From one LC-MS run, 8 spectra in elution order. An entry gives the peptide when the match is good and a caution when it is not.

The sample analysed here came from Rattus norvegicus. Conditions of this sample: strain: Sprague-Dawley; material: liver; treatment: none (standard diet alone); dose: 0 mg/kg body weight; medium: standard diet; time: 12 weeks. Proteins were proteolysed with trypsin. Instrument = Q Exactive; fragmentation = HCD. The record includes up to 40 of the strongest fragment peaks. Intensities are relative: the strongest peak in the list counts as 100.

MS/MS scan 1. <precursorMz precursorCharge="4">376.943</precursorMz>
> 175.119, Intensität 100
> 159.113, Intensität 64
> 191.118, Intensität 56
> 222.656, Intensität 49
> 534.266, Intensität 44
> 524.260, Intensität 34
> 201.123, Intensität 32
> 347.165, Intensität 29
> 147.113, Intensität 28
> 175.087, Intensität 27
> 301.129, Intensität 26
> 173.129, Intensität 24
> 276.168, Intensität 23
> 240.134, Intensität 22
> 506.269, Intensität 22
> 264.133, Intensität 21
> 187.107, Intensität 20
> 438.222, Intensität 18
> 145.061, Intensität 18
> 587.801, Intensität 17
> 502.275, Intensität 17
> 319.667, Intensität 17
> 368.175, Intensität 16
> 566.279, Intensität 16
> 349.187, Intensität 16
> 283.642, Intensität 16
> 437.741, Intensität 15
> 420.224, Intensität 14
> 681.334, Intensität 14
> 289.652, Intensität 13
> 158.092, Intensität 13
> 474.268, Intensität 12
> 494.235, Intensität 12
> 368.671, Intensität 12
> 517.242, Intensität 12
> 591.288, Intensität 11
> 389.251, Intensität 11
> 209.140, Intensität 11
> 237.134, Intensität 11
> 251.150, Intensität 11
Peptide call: GSSVYHVSEDLRR
Probability correct: 0.99
Modified residues: none
Explained intensity: 25%
Protein match: Epiplakin 1 (Eppk1, A0A8I6AHY5)
Order not fixed by the main ion series: G1-S2, S3-V4, V7-D10, L11-R12
Explained peaks:
> 175.119, Intensität 100 <y(1)>
> 159.113, Intensität 64 <?>
> 191.118, Intensität 56 <?>
> 222.656, Intensität 49 <y(3)++>
> 534.266, Intensität 44 <?>
> 524.260, Intensität 34 <?>
> 201.123, Intensität 32 <?>
> 347.165, Intensität 29 <?>
> 147.113, Intensität 28 <?>
> 175.087, Intensität 27 <?>
> 301.129, Intensität 26 <?>
> 173.129, Intensität 24 <?>
> 276.168, Intensität 23 <?>
> 240.134, Intensität 22 <?>
> 506.269, Intensität 22 <y(8)++>
> 264.133, Intensität 21 <?>
> 187.107, Intensität 20 <?>
> 438.222, Intensität 18 <?>
> 145.061, Intensität 18 <b(2)>
> 587.801, Intensität 17 <y(9)++>
> 502.275, Intensität 17 <?>
> 319.667, Intensität 17 <?>
> 368.175, Intensität 16 <?>
> 566.279, Intensität 16 <?>
> 349.187, Intensität 16 <?>
> 283.642, Intensität 16 <?>
> 437.741, Intensität 15 <y(7)++>
> 420.224, Intensität 14 <?>
> 681.334, Intensität 14 <?>
> 289.652, Intensität 13 <?>
> 158.092, Intensität 13 <y(1)-NH3>
> 474.268, Intensität 12 <?>
> 494.235, Intensität 12 <?>
> 368.671, Intensität 12 <?>
> 517.242, Intensität 12 <?>
> 591.288, Intensität 11 <?>
> 389.251, Intensität 11 <?>
> 209.140, Intensität 11 <?>
> 237.134, Intensität 11 <?>
> 251.150, Intensität 11 <?>

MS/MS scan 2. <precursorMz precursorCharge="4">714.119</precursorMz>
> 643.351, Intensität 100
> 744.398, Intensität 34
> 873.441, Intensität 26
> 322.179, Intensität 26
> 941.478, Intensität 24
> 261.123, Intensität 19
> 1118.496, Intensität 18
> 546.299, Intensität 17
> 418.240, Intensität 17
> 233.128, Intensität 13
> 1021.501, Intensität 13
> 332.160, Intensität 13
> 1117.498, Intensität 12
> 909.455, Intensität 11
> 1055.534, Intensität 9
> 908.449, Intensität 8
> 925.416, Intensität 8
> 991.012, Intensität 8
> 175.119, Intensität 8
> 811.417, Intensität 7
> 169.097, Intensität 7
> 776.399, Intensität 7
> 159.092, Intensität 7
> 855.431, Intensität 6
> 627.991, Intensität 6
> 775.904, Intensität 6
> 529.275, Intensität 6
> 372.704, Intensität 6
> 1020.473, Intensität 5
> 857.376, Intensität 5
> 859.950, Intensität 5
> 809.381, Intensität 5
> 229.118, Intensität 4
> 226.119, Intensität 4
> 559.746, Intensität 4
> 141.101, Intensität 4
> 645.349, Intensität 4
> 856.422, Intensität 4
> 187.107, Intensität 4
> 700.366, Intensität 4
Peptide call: YPAPVTSLKPRPDGTWDVETPQGSVR
Probability correct: 0.90
Modified residues: none
Explained intensity: 75%
Protein match: Dimethylglycine dehydrogenase, mitochondrial (Dmgdh, Q63342)
Order not fixed by the main ion series: Y1-P2, P4-D17, G23-V25
Explained peaks:
> 643.351, Intensität 100 <y(6)>
> 744.398, Intensität 34 <y(7)>
> 873.441, Intensität 26 <y(8)>
> 322.179, Intensität 26 <y(6)++>
> 941.478, Intensität 24 <b(17)++>
> 261.123, Intensität 19 <b(2)>
> 1118.496, Intensität 18 <?>
> 546.299, Intensität 17 <y(5)>
> 418.240, Intensität 17 <y(4)>
> 233.128, Intensität 13 <a(2)>
> 1021.501, Intensität 13 <?>
> 332.160, Intensität 13 <b(3)>
> 1117.498, Intensität 12 <?>
> 909.455, Intensität 11 <?>
> 1055.534, Intensität 9 <b(19)++>
> 908.449, Intensität 8 <?>
> 925.416, Intensität 8 <?>
> 991.012, Intensität 8 <b(18)++>
> 175.119, Intensität 8 <y(1)>
> 811.417, Intensität 7 <?>
> 169.097, Intensität 7 <PA internal>
> 776.399, Intensität 7 <?>
> 159.092, Intensität 7 <W immonium>
> 855.431, Intensität 6 <y(8)-H2O>
> 627.991, Intensität 6 <b(17)+++>
> 775.904, Intensität 6 <?>
> 529.275, Intensität 6 <y(5)-NH3>
> 372.704, Intensität 6 <y(7)++>
> 1020.473, Intensität 5 <?>
> 857.376, Intensität 5 <?>
> 859.950, Intensität 5 <?>
> 809.381, Intensität 5 <?>
> 229.118, Intensität 4 <VE internal>
> 226.119, Intensität 4 <PQ internal>
> 559.746, Intensität 4 <?>
> 141.101, Intensität 4 <PA-CO internal>
> 645.349, Intensität 4 <?>
> 856.422, Intensität 4 <y(8)-NH3>
> 187.107, Intensität 4 <SV internal>
> 700.366, Intensität 4 <?>
Probable co-eluting peptide: KFFQEEVIPYHEEWEK, 3+, precursor 713.35. Ions: b(6) 809.381, y(6) 857.376, b(7) 908.449, y(8) 1117.498

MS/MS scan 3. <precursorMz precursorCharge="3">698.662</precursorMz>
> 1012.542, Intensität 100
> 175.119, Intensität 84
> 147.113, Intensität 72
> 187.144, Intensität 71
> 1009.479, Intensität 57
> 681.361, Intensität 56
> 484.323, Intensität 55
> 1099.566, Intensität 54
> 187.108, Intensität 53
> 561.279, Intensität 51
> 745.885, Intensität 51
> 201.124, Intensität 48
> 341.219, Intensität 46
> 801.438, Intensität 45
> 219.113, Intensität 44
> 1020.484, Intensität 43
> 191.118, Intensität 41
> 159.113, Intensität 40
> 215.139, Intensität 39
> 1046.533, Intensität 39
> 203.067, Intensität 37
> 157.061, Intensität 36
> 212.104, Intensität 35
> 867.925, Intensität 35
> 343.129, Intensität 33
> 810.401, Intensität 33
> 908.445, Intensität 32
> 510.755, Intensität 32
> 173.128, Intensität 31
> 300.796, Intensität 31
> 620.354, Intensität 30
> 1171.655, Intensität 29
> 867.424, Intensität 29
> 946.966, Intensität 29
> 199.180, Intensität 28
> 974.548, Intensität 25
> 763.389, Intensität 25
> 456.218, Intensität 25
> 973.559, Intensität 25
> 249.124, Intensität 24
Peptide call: SDGTNEEEVIREDFQGLR
Probability correct: 0.90
Modified residues: none
Explained intensity: 25%
Protein match: Gasdermin domain containing 1 (Predicted), isoform CRA_a (Gsdmd, A6HS22)
Order not fixed by the main ion series: S1-D2, G3-T4, E8-I10, R11-D13, F14-L17
Explained peaks:
> 1012.542, Intensität 100 <?>
> 175.119, Intensität 84 <y(1)>
> 147.113, Intensität 72 <?>
> 187.144, Intensität 71 <?>
> 1009.479, Intensität 57 <?>
> 681.361, Intensität 56 <y(11)++>
> 484.323, Intensität 55 <?>
> 1099.566, Intensität 54 <?>
> 187.108, Intensität 53 <?>
> 561.279, Intensität 51 <?>
> 745.885, Intensität 51 <y(12)++>
> 201.124, Intensität 48 <?>
> 341.219, Intensität 46 <?>
> 801.438, Intensität 45 <?>
> 219.113, Intensität 44 <?>
> 1020.484, Intensität 43 <?>
> 191.118, Intensität 41 <?>
> 159.113, Intensität 40 <?>
> 215.139, Intensität 39 <?>
> 1046.533, Intensität 39 <?>
> 203.067, Intensität 37 <b(2)>
> 157.061, Intensität 36 <?>
> 212.104, Intensität 35 <?>
> 867.925, Intensität 35 <y(14)++ M+1>
> 343.129, Intensität 33 <b(4)-H2O>
> 810.401, Intensität 33 <y(13)++>
> 908.445, Intensität 32 <?>
> 510.755, Intensität 32 <y(8)++>
> 173.128, Intensität 31 <?>
> 300.796, Intensität 31 <?>
> 620.354, Intensität 30 <y(5)>
> 1171.655, Intensität 29 <?>
> 867.424, Intensität 29 <y(14)++>
> 946.966, Intensität 29 <?>
> 199.180, Intensität 28 <?>
> 974.548, Intensität 25 <?>
> 763.389, Intensität 25 <?>
> 456.218, Intensität 25 <?>
> 973.559, Intensität 25 <?>
> 249.124, Intensität 24 <?>

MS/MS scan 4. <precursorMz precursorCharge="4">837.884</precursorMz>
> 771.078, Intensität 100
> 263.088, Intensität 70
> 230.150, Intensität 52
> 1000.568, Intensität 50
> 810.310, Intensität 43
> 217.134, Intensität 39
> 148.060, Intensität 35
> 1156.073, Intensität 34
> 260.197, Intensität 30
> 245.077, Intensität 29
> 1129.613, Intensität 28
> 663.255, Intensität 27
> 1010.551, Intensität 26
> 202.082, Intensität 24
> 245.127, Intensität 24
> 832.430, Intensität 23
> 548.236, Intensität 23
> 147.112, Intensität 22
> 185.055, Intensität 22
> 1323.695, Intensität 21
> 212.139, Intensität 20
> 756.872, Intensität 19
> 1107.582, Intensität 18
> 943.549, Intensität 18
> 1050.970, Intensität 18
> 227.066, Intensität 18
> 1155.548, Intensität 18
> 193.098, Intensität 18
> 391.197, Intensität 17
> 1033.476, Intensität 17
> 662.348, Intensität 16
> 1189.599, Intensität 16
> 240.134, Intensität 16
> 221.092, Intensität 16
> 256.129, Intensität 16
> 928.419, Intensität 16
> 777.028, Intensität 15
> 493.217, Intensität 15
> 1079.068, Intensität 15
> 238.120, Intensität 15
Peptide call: TKPFPWGDGNHTLFHNPHMNPLPTGYEDE
Probability correct: 0.60
Alternatives: anything else (prob. 0.40)
Explained peaks:
> 771.078, Intensität 100 <?>
> 263.088, Intensität 70 <y(2)>
> 230.150, Intensität 52 <b(2)>
> 1000.568, Intensität 50 <?>
> 810.310, Intensität 43 <y(7)>
> 217.134, Intensität 39 <?>
> 148.060, Intensität 35 <y(1)>
> 1156.073, Intensität 34 <?>
> 260.197, Intensität 30 <?>
> 245.077, Intensität 29 <y(2)-H2O>
> 1129.613, Intensität 28 <?>
> 663.255, Intensität 27 <?>
> 1010.551, Intensität 26 <?>
> 202.082, Intensität 24 <?>
> 245.127, Intensität 24 <?>
> 832.430, Intensität 23 <?>
> 548.236, Intensität 23 <PTGYE internal>
> 147.112, Intensität 22 <?>
> 185.055, Intensität 22 <?>
> 1323.695, Intensität 21 <?>
> 212.139, Intensität 20 <b(2)-H2O>
> 756.872, Intensität 19 <?>
> 1107.582, Intensität 18 <?>
> 943.549, Intensität 18 <?>
> 1050.970, Intensität 18 <?>
> 227.066, Intensität 18 <?>
> 1155.548, Intensität 18 <?>
> 193.098, Intensität 18 <?>
> 391.197, Intensität 17 <?>
> 1033.476, Intensität 17 <?>
> 662.348, Intensität 16 <?>
> 1189.599, Intensität 16 <?>
> 240.134, Intensität 16 <?>
> 221.092, Intensität 16 <?>
> 256.129, Intensität 16 <PTG internal>
> 928.419, Intensität 16 <?>
> 777.028, Intensität 15 <b(20)+++>
> 493.217, Intensität 15 <?>
> 1079.068, Intensität 15 <?>
> 238.120, Intensität 15 <PTG-H2O internal>

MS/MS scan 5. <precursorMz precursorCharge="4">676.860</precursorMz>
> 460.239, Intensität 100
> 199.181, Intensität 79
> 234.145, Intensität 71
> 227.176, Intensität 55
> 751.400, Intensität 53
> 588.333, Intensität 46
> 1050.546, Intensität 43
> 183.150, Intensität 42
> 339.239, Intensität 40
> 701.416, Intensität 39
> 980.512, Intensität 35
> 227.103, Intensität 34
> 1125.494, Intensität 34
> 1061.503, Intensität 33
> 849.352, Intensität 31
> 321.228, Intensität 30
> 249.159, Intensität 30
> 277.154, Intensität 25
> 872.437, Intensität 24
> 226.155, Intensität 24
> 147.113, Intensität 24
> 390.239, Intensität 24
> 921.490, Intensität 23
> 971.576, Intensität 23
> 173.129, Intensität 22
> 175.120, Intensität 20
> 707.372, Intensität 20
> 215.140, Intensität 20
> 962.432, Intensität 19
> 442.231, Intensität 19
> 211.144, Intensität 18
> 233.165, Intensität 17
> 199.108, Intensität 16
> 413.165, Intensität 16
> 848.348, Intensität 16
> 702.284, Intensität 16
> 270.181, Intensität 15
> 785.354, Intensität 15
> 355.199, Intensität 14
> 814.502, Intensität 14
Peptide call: KPLPEADVAEIQHAEDFLIKPESK
Probability correct: 0.99
Modified residues: none
Explained intensity: 66%
Protein match: H/ACA ribonucleoprotein complex subunit DKC1 (Dkc1, P40615)
Order not fixed by the main ion series: K1-P2, P4-D7, V8-E10, I11-Q12, H13-D16, P21-E22
Explained peaks:
> 460.239, Intensität 100 <y(4)>
> 199.181, Intensität 79 <LI-CO internal>
> 234.145, Intensität 71 <y(2)>
> 227.176, Intensität 55 <LI internal>
> 751.400, Intensität 53 <b(7)>
> 588.333, Intensität 46 <y(5)>
> 1050.546, Intensität 43 <b(10)>
> 183.150, Intensität 42 <PL-CO internal>
> 339.239, Intensität 40 <b(3)>
> 701.416, Intensität 39 <y(6)>
> 980.512, Intensität 35 <?>
> 227.103, Intensität 34 <PE internal>
> 1125.494, Intensität 34 <?>
> 1061.503, Intensität 33 <?>
> 849.352, Intensität 31 <?>
> 321.228, Intensität 30 <b(3)-H2O>
> 249.159, Intensität 30 <?>
> 277.154, Intensität 25 <?>
> 872.437, Intensität 24 <b(16)++>
> 226.155, Intensität 24 <b(2)>
> 147.113, Intensität 24 <y(1)>
> 390.239, Intensität 24 <?>
> 921.490, Intensität 23 <?>
> 971.576, Intensität 23 <?>
> 173.129, Intensität 22 <?>
> 175.120, Intensität 20 <?>
> 707.372, Intensität 20 <y(12)++>
> 215.140, Intensität 20 <?>
> 962.432, Intensität 19 <?>
> 442.231, Intensität 19 <y(4)-H2O>
> 211.144, Intensität 18 <PL internal>
> 233.165, Intensität 17 <?>
> 199.108, Intensität 16 <PE-CO internal>
> 413.165, Intensität 16 <PEAD internal>
> 848.348, Intensität 16 <?>
> 702.284, Intensität 16 <?>
> 270.181, Intensität 15 <?>
> 785.354, Intensität 15 <?>
> 355.199, Intensität 14 <KPE internal>
> 814.502, Intensität 14 <y(7)>

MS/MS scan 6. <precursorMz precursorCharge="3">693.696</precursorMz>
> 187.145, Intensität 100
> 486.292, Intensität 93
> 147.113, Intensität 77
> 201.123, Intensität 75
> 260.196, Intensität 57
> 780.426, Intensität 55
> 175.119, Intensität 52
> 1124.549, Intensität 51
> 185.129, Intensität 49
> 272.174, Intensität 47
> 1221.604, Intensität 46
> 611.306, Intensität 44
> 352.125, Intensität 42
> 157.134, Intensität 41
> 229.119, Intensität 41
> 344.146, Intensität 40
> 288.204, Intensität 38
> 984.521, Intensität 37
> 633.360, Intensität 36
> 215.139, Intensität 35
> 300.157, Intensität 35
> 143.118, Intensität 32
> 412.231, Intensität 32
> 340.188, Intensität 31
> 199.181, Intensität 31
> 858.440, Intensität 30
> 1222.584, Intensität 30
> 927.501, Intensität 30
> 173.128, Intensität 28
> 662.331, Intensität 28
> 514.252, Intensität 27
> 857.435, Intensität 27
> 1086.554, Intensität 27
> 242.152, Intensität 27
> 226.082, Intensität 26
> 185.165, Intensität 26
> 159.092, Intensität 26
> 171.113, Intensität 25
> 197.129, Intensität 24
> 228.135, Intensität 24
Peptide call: IAEVLFANPPSSTYEEALK
Probability correct: 0.90
Modified residues: none
Explained intensity: 26%
Protein match: Regulator of microtubule dynamics protein 1 (Rmdn1, Q4G069)
Order not fixed by the main ion series: I1-A2, E3-N8, S11-A17
Explained peaks:
> 187.145, Intensität 100 <?>
> 486.292, Intensität 93 <?>
> 147.113, Intensität 77 <y(1)>
> 201.123, Intensität 75 <?>
> 260.196, Intensität 57 <y(2)>
> 780.426, Intensität 55 <?>
> 175.119, Intensität 52 <?>
> 1124.549, Intensität 51 <y(10)>
> 185.129, Intensität 49 <b(2)>
> 272.174, Intensität 47 <?>
> 1221.604, Intensität 46 <y(11)>
> 611.306, Intensität 44 <y(11)++>
> 352.125, Intensität 42 <?>
> 157.134, Intensität 41 <a(2)>
> 229.119, Intensität 41 <?>
> 344.146, Intensität 40 <?>
> 288.204, Intensität 38 <?>
> 984.521, Intensität 37 <?>
> 633.360, Intensität 36 <?>
> 215.139, Intensität 35 <?>
> 300.157, Intensität 35 <AEV internal>
> 143.118, Intensität 32 <?>
> 412.231, Intensität 32 <?>
> 340.188, Intensität 31 <?>
> 199.181, Intensität 31 <?>
> 858.440, Intensität 30 <?>
> 1222.584, Intensität 30 <?>
> 927.501, Intensität 30 <?>
> 173.128, Intensität 28 <?>
> 662.331, Intensität 28 <?>
> 514.252, Intensität 27 <y(9)++>
> 857.435, Intensität 27 <?>
> 1086.554, Intensität 27 <?>
> 242.152, Intensität 27 <?>
> 226.082, Intensität 26 <?>
> 185.165, Intensität 26 <?>
> 159.092, Intensität 26 <?>
> 171.113, Intensität 25 <?>
> 197.129, Intensität 24 <?>
> 228.135, Intensität 24 <?>

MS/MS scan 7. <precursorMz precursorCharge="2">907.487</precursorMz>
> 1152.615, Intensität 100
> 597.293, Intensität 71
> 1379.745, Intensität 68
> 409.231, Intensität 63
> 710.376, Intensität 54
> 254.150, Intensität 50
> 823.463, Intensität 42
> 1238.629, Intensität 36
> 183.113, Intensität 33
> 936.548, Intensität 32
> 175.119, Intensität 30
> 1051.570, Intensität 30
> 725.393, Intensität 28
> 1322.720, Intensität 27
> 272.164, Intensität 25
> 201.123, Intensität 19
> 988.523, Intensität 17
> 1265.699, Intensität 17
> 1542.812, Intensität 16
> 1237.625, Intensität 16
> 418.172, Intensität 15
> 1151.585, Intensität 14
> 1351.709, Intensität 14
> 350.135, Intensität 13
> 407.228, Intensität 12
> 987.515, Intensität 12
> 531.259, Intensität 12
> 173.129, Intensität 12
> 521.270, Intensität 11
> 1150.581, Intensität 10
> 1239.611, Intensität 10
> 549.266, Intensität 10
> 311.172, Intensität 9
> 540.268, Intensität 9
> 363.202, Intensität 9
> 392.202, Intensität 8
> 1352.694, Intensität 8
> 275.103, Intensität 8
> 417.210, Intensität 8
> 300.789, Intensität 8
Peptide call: LSAYGGITDIIIGMPHR
Probability correct: 0.99
Modified residues: none
Explained intensity: 76%
Order not fixed by the main ion series: L1-S2, P15-H16
Explained peaks:
> 1152.615, Intensität 100 <y(10)>
> 597.293, Intensität 71 <y(5)>
> 1379.745, Intensität 68 <y(13)>
> 409.231, Intensität 63 <y(3)>
> 710.376, Intensität 54 <y(6)>
> 254.150, Intensität 50 <b(3)-H2O>
> 823.463, Intensität 42 <y(7)>
> 1238.629, Intensität 36 <?>
> 183.113, Intensität 33 <b(2)-H2O>
> 936.548, Intensität 32 <y(8)>
> 175.119, Intensität 30 <y(1)>
> 1051.570, Intensität 30 <y(9)>
> 725.393, Intensität 28 <?>
> 1322.720, Intensität 27 <y(12)>
> 272.164, Intensität 25 <b(3)>
> 201.123, Intensität 19 <b(2)>
> 988.523, Intensität 17 <?>
> 1265.699, Intensität 17 <y(11)>
> 1542.812, Intensität 16 <y(14)>
> 1237.625, Intensität 16 <?>
> 418.172, Intensität 15 <?>
> 1151.585, Intensität 14 <?>
> 1351.709, Intensität 14 <?>
> 350.135, Intensität 13 <?>
> 407.228, Intensität 12 <?>
> 987.515, Intensität 12 <?>
> 531.259, Intensität 12 <b(6)-H2O>
> 173.129, Intensität 12 <a(2)>
> 521.270, Intensität 11 <a(6)>
> 1150.581, Intensität 10 <?>
> 1239.611, Intensität 10 <?>
> 549.266, Intensität 10 <b(6)>
> 311.172, Intensität 9 <?>
> 540.268, Intensität 9 <y(4)>
> 363.202, Intensität 9 <?>
> 392.202, Intensität 8 <y(3)-NH3>
> 1352.694, Intensität 8 <?>
> 275.103, Intensität 8 <?>
> 417.210, Intensität 8 <b(4)-H2O>
> 300.789, Intensität 8 <?>

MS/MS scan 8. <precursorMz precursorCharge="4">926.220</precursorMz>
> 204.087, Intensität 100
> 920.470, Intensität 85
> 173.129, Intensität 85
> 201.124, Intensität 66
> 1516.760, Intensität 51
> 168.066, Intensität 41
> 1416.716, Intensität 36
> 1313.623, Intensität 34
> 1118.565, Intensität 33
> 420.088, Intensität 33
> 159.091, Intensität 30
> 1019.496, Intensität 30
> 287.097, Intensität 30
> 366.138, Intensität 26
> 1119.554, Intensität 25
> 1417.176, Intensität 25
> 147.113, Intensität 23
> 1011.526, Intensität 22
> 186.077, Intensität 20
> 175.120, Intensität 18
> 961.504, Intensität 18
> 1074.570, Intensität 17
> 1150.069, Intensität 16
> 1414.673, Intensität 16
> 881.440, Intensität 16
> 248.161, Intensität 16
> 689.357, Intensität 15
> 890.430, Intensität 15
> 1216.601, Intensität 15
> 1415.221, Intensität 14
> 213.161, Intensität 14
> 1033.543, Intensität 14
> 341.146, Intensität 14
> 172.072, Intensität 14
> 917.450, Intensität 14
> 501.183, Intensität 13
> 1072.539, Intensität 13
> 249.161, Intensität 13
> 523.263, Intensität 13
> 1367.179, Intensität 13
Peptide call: INSAHYYAVVWVNGIHVVEHEGGHLPFEADITK
Probability correct: 0.90
Modified residues: none
Explained intensity: 22%
Protein match: Beta-glucuronidase (Gusb, P06760)
Order not fixed by the main ion series: I1-H5, Y6-V9, W11-V12, N13-L25, P26-I31
Explained peaks:
> 204.087, Intensität 100 <?>
> 920.470, Intensität 85 <y(8)>
> 173.129, Intensität 85 <?>
> 201.124, Intensität 66 <?>
> 1516.760, Intensität 51 <?>
> 168.066, Intensität 41 <?>
> 1416.716, Intensität 36 <?>
> 1313.623, Intensität 34 <?>
> 1118.565, Intensität 33 <b(10)>
> 420.088, Intensität 33 <?>
> 159.091, Intensität 30 <W immonium>
> 1019.496, Intensität 30 <b(9)>
> 287.097, Intensität 30 <?>
> 366.138, Intensität 26 <?>
> 1119.554, Intensität 25 <?>
> 1417.176, Intensität 25 <?>
> 147.113, Intensität 23 <y(1)>
> 1011.526, Intensität 22 <?>
> 186.077, Intensität 20 <?>
> 175.120, Intensität 18 <?>
> 961.504, Intensität 18 <?>
> 1074.570, Intensität 17 <?>
> 1150.069, Intensität 16 <y(21)++>
> 1414.673, Intensität 16 <?>
> 881.440, Intensität 16 <?>
> 248.161, Intensität 16 <y(2)>
> 689.357, Intensität 15 <?>
> 890.430, Intensität 15 <?>
> 1216.601, Intensität 15 <?>
> 1415.221, Intensität 14 <?>
> 213.161, Intensität 14 <?>
> 1033.543, Intensität 14 <?>
> 341.146, Intensität 14 <?>
> 172.072, Intensität 14 <?>
> 917.450, Intensität 14 <?>
> 501.183, Intensität 13 <?>
> 1072.539, Intensität 13 <?>
> 249.161, Intensität 13 <?>
> 523.263, Intensität 13 <b(5)>
> 1367.179, Intensität 13 <?>